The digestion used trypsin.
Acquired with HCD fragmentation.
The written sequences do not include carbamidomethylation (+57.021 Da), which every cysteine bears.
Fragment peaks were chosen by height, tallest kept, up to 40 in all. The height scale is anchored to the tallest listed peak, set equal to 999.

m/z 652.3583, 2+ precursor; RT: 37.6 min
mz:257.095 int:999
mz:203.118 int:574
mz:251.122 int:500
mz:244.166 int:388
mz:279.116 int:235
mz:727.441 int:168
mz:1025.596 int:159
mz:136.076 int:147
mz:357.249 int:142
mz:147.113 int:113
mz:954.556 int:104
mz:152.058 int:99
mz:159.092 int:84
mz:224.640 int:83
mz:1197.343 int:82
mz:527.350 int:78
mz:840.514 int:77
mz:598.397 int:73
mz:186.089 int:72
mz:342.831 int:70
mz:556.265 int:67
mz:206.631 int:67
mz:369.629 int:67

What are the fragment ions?
y1 +K (147.113), y2 +P (244.166), y3 +L (357.249), y5 +GI (527.350), y6 +A (598.397), y7 +E (727.441), y8 +I (840.514), y9 +N (954.556), y10 +A (1025.596), b2 +FM (279.116), a2 (251.122), int AN (186.089)

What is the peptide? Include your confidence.
FMANIEAGILPK (0.99)

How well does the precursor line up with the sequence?
Error in ppm: +1.1 (calculated m/z 652.3576).